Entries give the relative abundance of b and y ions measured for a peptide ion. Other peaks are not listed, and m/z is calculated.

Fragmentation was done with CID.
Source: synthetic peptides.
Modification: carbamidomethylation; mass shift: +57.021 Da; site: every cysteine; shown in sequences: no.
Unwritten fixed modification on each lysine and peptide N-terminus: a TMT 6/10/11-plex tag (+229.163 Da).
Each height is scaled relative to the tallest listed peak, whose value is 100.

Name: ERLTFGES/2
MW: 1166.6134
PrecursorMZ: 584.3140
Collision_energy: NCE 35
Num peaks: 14
359.21 4 b1
365.23 4 b4 2+
439.18 6 y4
467.27 17 b6 2+
515.31 5 b2
531.79 100 b7 2+
540.23 50 y5
628.40 1 b3
653.31 1 y6
729.45 1 b4
809.42 5 y7
876.51 2 b5
933.54 2 b6
1062.58 2 b7

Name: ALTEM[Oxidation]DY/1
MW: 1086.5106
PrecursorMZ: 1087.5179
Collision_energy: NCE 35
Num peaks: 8
414.29 18 b2
444.14 1 y3
515.34 18 b3
644.38 56 b4
674.23 1 y5
787.32 5 y6
791.42 17 b5
906.44 100 b6

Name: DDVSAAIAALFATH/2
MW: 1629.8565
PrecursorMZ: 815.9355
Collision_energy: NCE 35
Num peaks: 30
257.12 9 y2
328.16 11 y3
345.20 6 b1
457.76 11 y9 2+
460.22 21 b2
475.23 19 y4
493.28 1 y10 2+
536.79 2 y11 2+
559.29 10 b3
586.33 5 y12 2+
588.31 12 y5
643.84 5 y13 2+
646.32 10 b4
659.35 13 y6
717.36 19 b5
730.39 20 y7
788.40 100 b6
843.47 3 y8
901.48 27 b7
914.51 6 y9
972.52 26 b8
985.55 4 y10
1043.56 47 b9
1072.58 5 y11
1156.64 51 b10
1171.65 10 y12
1286.67 3 y13
1303.71 31 b11
1374.75 32 b12
1475.79 39 b13

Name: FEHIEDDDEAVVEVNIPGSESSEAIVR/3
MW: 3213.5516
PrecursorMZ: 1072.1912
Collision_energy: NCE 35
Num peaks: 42
458.31 2 y4
566.29 1 y11 2+
587.35 1 y5
615.78 3 b8 2+
643.34 1 b3
680.30 3 b9 2+
715.82 14 b10 2+
756.42 2 b4
761.42 2 y7
765.35 15 b11 2+
814.89 9 b12 2+
843.44 1 y16 2+
879.41 23 b13 2+
885.47 1 b5
890.46 2 y8
928.49 15 y18 2+
977.49 2 y9
985.96 43 b15 2+
1000.49 2 b6
1034.51 3 y10
1042.50 100 b16 2+
1050.53 11 y20 2+
1119.54 1 b18 2+
1131.56 70 y11
1227.58 2 b20 2+
1230.55 2 b8
1244.65 6 y12
1286.62 1 y24 2+
1314.61 1 b22 2+
1358.69 8 y13
1359.59 6 b9
1379.13 2 b23 2+
1414.65 3 b24 2+
1430.63 1 b10
1457.76 4 y14
1471.19 6 b25 2+
1520.73 5 b26 2+
1529.70 3 b11
1586.80 3 y15
1628.76 2 b12
1685.87 2 y16
1757.81 1 b13

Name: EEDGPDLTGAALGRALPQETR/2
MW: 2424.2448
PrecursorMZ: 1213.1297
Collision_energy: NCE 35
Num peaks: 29
488.26 2 b2
603.28 20 b3
630.32 4 y5
743.40 2 y6
777.44 18 y15 2+
814.44 2 y7
834.96 3 y16 2+
872.38 21 b6
898.47 1 b16 2+
911.99 100 y18 2+
969.51 5 y19 2+
970.54 2 y8
985.47 2 b7
1011.03 2 b18 2+
1027.56 1 y9
1034.03 9 y20 2+
1075.55 2 b19 2+
1086.52 2 b8
1126.07 7 b20 2+
1282.72 2 y12
1285.61 1 b11
1398.69 2 b12
1440.79 1 y14
1553.88 22 y15
1611.82 1 b14
1668.90 1 y16
1682.85 1 b15
1795.94 2 b16
1822.98 15 y18

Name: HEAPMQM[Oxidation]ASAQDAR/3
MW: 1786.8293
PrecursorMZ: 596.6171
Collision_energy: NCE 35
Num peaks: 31
175.12 1 y1
246.16 37 y2
248.64 11 b2 2+
284.16 4 b3 2+
332.68 16 b4 2+
361.18 8 y3
367.23 4 b1
398.20 11 b5 2+
433.20 8 y8 2+
462.23 51 b6 2+
489.24 21 y4
496.27 8 b2
497.22 19 y9 2+
535.75 100 b7 2+
560.28 26 y5
562.74 4 y10 2+
567.31 85 b3
571.27 79 b8 2+
611.27 57 y11 2+
614.79 14 b9 2+
646.79 2 y12 2+
647.31 62 y6
650.30 3 b10 2+
714.33 5 b11 2+
718.35 44 y7
771.85 64 b12 2+
795.40 22 b5
807.37 8 b13 2+
865.38 22 y8
923.46 8 b6
993.44 4 y9

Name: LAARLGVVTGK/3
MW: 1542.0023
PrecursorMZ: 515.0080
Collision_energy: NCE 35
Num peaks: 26
188.64 4 y1 2+
267.68 2 y3 2+
321.22 20 b4 2+
343.25 14 b1
376.28 16 y1
377.76 6 b5 2+
406.27 8 b6 2+
414.29 12 b2
433.30 64 y2
455.81 18 b7 2+
485.33 10 b3
505.34 10 b8 2+
529.85 2 y8 2+
534.34 100 y3
555.86 12 b9 2+
565.37 12 y9 2+
584.37 6 b10 2+
600.88 62 y10 2+
633.41 50 y4
641.43 2 b4
732.48 6 y5
789.50 12 y6
811.54 2 b6
902.59 14 y7
910.60 6 b7
1009.67 4 b8

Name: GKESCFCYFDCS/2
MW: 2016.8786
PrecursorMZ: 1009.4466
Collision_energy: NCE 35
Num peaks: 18
528.18 1 y4
584.32 3 b6 2+
644.45 3 b2
664.33 17 b7 2+
691.24 1 y5
745.86 20 b8 2+
773.49 6 b3
819.40 21 b9 2+
860.52 2 b4
876.91 100 b10 2+
956.93 20 b11 2+
1020.55 1 b5
1167.62 6 b6
1245.40 1 y9
1327.65 4 b7
1490.72 3 b8
1637.79 2 b9
1752.81 1 b10

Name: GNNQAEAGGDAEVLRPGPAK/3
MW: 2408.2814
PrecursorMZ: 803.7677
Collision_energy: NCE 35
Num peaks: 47
272.69 3 y3 2+
301.20 6 y4 2+
349.72 3 y5 2+
376.28 19 y1
401.23 5 b2
427.77 3 y6 2+
447.31 4 y2
484.32 3 y7 2+
515.28 6 b3
533.85 38 y8 2+
544.37 9 y3
598.37 3 y9 2+
601.39 11 y4
633.89 100 y10 2+
643.34 16 b4
691.40 7 y11 2+
698.44 74 y5
714.37 17 b5
719.91 7 y12 2+
748.43 11 y13 2+
783.94 44 y14 2+
843.42 26 b6
848.46 12 y15 2+
854.54 4 y6
856.43 42 b15 2+
883.98 20 y16 2+
904.96 3 b16 2+
914.45 17 b7
933.47 5 b17 2+
948.01 9 y17 2+
967.62 6 y7
971.47 5 b8
982.00 2 b18 2+
1005.03 11 y18 2+
1017.51 6 b19 2+
1028.50 5 b9
1062.06 4 y19 2+
1066.69 4 y8
1143.52 58 b10
1195.74 2 y9
1214.56 6 b11
1266.77 4 y10
1343.60 8 b12
1442.67 3 b13
1495.84 2 y13
1555.76 3 b14
1566.88 3 y14

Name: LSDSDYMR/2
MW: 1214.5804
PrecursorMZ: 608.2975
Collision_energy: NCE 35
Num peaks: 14
175.12 4 y1
306.16 1 y2
343.25 7 b1
430.29 3 b2
469.22 93 y3
545.31 61 b3
584.25 2 y4
632.35 3 b4
671.28 54 y5
747.37 100 b5
786.31 3 y6
873.34 12 y7
910.44 19 b6
1041.48 13 b7